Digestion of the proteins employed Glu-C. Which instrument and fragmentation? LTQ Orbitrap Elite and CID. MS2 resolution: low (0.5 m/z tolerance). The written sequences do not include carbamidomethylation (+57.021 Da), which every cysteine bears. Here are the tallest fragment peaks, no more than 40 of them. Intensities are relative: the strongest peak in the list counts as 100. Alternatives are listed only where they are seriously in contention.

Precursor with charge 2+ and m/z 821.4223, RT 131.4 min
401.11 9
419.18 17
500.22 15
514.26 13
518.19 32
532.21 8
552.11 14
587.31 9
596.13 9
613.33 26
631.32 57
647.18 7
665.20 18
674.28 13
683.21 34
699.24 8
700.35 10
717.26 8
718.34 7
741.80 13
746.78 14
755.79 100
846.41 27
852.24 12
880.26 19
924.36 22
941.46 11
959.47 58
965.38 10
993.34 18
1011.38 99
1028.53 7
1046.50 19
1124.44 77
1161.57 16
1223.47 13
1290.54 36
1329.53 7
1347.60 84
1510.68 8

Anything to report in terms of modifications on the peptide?
No, none to report.

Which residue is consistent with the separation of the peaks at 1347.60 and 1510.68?
Taking the difference yields 163.08, in agreement with tyrosine (Y), residue mass 163.06.

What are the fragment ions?
596.13 y5; 683.21 y6 +S; 924.36 y8 +QL; 1011.38 y9 +S; 1124.44 y10 +L; 1223.47 y11 +V; 419.18 b4; 518.19 b5 +V; 631.32 b6 +L; 718.34 b7 +S; 846.41 b8 +Q; 959.47 b9 +L; 1046.50 b10 +S; 1161.57 b11 +D; 1290.54 b12 +E; 1347.60 b13 +G; 1510.68 b14 +Y; 665.20 y6-18; 993.34 y9-18; 401.11 b4-18; 500.22 b5-18; 613.33 b6-18; 700.35 b7-18; 941.46 b9-18; 1028.53 b10-18; 1329.53 b13-18

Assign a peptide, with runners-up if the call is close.
VTFAVLSQLSDEGYL
Conf.: high, 99%